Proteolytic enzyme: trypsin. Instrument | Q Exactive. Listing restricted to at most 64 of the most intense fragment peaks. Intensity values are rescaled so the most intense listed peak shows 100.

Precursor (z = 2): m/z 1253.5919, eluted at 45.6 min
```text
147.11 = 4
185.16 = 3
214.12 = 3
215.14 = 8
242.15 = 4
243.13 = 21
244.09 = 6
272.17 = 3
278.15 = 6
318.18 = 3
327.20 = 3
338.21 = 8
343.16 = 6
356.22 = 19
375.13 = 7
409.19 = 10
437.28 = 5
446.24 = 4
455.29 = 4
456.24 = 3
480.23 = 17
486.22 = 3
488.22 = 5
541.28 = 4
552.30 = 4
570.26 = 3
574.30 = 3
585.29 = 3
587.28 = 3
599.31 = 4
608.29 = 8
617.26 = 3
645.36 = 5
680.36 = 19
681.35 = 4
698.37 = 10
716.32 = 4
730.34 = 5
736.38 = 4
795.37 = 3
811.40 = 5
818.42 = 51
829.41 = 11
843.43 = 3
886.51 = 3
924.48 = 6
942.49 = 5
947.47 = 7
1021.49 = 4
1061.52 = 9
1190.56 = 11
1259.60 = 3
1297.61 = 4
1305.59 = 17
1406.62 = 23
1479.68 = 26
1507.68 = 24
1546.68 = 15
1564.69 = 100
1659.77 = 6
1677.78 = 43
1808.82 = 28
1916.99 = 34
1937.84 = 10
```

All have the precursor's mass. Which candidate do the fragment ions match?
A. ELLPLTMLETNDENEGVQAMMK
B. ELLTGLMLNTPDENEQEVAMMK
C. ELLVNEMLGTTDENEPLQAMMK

The answer is C.

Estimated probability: 99%
Marked peaks: 1564.69 (y14); 818.42 (y7); 1677.78 (y15); 1808.82 (y16); 1507.68 (y13); 1406.62 (y12); 243.13 (b2); 356.22 (b3); 680.36 (b6-18); 1305.59 (y11); 480.23 (y4); 1546.68 (y14-18); 829.41 (b7); 1190.56 (y10); 1937.84 (y17); 409.19 (y3); 698.37 (b6); 1061.52 (y9); 338.21 (b3-18); 215.14 (a2); 608.29 (y5); 375.13 (int(NEM)); 947.47 (y8); 1659.77 (y15-18); 244.09 (int(NE)); 278.15 (y2); 343.16 (int(VNE)); 924.48 (b8-18); 942.49 (b8); 811.40 (b7-18); 488.22 (int(NEML)); 437.28 (b4-18); 455.29 (b4); 681.35 (b6-17); 242.15 (int(LQ)); 147.11 (y1); 541.28 (int(PLQAM)); 552.30 (b5-17); 214.12 (int(VN)); 327.20 (int(LVN)); 456.24 (int(LVNE))